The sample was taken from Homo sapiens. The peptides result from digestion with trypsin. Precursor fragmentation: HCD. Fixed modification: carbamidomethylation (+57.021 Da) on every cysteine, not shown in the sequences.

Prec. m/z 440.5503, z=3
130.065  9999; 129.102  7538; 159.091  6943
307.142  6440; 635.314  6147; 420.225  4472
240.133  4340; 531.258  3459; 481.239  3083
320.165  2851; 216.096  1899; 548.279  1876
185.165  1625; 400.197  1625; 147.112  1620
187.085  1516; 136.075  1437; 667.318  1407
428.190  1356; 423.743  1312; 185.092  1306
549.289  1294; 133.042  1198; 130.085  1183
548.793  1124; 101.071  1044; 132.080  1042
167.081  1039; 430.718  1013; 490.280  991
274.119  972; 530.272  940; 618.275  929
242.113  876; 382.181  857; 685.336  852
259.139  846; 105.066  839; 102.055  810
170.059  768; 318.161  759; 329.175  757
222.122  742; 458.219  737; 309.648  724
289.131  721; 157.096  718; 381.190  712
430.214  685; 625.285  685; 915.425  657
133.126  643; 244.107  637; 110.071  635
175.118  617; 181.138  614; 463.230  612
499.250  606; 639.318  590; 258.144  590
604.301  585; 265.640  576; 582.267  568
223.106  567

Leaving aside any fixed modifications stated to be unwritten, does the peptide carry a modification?
Negative.

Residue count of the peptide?
11 residues long.

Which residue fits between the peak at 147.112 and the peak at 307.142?
Peak-to-peak difference 160.030; matches cysteine (C) with carbamidomethylation, residue mass 160.031.

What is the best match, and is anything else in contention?
EKPSGWSQICK 99%

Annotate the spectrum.
y1 +K	147.112
y2 +C	307.142
y3 +I	420.225
y4 +Q	548.279
y5 +S	635.314
y5(2+)	318.161
b2 +EK	258.144
b5 +PSG	499.250
y1-H2O	129.102
y1-NH3	130.085
y2-H2O	289.131
y4-H2O	530.272
y4-NH3	531.258
y5-NH3(2+)	309.648
b2-H2O	240.133
b5-H2O	481.239
b6-H2O	667.318
a1	102.055
internal-PS-CO	157.096
internal-PS-H2O	167.081
internal-PS	185.092
internal-SQ	216.096
internal-PSG	242.113
internal-GW	244.107
internal-WS	274.119
internal-PSGW	428.190
Imm-Q	101.071
Imm-C(cam)	133.042
Imm-W	159.091

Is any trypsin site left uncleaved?
None.

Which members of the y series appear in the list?
y1, y2, y3, y4 and y5.

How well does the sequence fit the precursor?
Against the calculated m/z of 440.5519, the error is -3.7 ppm.

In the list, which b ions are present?
b2 and b5.